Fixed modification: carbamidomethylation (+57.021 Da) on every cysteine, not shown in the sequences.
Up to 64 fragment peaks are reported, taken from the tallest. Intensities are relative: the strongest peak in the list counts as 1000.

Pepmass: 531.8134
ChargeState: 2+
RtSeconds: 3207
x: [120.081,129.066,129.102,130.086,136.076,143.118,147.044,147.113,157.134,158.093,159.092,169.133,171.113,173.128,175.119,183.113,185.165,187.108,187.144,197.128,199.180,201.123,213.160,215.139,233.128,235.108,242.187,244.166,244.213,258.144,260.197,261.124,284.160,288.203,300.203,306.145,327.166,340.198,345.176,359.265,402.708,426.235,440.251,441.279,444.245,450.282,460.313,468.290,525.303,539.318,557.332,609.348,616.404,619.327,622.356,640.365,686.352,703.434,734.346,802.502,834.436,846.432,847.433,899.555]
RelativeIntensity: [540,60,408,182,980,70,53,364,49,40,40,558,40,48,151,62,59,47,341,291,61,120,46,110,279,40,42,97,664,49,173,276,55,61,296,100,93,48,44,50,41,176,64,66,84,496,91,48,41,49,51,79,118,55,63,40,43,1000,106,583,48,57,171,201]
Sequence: YPVSGVTVLK
P(correct): 0.99
Mods: none
Chemical formula: C50H83N11O14
Monoisotopic mass: 1061.6121 Da
Error: +0.1 ppm
Source protein: T-complex protein 1 subunit alpha (EHI_155220, C4LW75)
Order taken from the database: G5-V6
Fragment ions:
y1-H2O: 129.10
y1-NH3: 130.09
immonium Y: 136.08
y1: 147.11
internal PV-CO: 169.13
internal VT-CO: 173.13
internal VT-H2O: 183.11
internal VL-CO: 185.17
internal VS: 187.11
internal PV: 197.13
internal VT: 201.12
internal VL: 213.16
a2: 233.13
y2-H2O: 242.19
internal GVT: 258.14
y2: 260.20
b2: 261.12
internal PVS: 284.16
internal SGVT: 345.18
y3: 359.27
internal PVSGV: 440.25
y9-H2O(2+): 441.28
y9(2+): 450.28
y4: 460.31
y6: 616.40
b7-H2O: 686.35
y7: 703.43
y8: 802.50
y9: 899.56

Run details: The sample under study is from Entamoeba histolytica HM-1:IMSS. Experimental condition: strain: HM-1:IMSS; material: trophozoites; genotype: empty vector (pEhEx-HA mock); treatment: DSP crosslinking; medium: BIS medium; extract: anti-HA co-immunoprecipitation eluate. The enzyme used for digestion was trypsin. MS instrument: Orbitrap Fusion Lumos.